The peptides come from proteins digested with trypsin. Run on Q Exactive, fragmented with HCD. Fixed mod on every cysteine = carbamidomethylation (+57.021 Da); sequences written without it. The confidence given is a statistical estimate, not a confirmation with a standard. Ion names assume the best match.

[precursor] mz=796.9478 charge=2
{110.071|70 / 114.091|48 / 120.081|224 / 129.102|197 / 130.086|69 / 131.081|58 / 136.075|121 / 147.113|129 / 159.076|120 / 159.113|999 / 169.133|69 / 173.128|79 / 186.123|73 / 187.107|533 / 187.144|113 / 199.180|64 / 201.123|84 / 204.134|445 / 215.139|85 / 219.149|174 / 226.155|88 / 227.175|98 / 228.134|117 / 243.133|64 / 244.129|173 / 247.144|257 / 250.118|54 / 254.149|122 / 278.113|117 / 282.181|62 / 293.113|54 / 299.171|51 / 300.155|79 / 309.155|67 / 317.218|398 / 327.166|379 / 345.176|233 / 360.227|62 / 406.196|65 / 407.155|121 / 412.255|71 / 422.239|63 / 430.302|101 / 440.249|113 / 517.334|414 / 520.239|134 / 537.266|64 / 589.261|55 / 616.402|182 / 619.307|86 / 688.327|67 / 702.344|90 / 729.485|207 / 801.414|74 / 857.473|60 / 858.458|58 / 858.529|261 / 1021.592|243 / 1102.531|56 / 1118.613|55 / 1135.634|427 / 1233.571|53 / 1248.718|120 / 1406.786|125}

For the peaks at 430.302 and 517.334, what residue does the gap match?
Gap 87.032: serine (S), residue mass 87.032.

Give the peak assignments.
y1 147.11; y2 204.13; y3 317.22; y4 430.30; y5 517.33; y6 616.40; y7 729.49; y8 858.53; y9 1021.59; y10 1135.63; y11 1248.72; y13 1406.79; b2 187.11; b3 244.13; b4 345.18; y1-H2O 129.10; y1-NH3 130.09; y2-H2O 186.12; y10-NH3 1118.61; b4-H2O 327.17; b5-H2O 440.25; a2 159.11; int GT-CO 131.08; int GT 159.08; int SI-CO 173.13; int TI-CO 187.14; int II-CO 199.18; int SI 201.12; int TI 215.14; int II 227.18; int IN 228.13; int EL 243.13; int NY-CO 250.12; int NY 278.11; int YE 293.11; int YEL 406.20; int NYE 407.16; int INYE 520.24; immonium Y 136.08

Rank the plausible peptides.
SVGTINYELVSIIGK (99%)

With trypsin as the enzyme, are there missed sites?
No site was missed.

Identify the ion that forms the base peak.
The signal at m/z 159.113 corresponds to a2, namely the first 2 residues (SV), charge 1+, minus CO.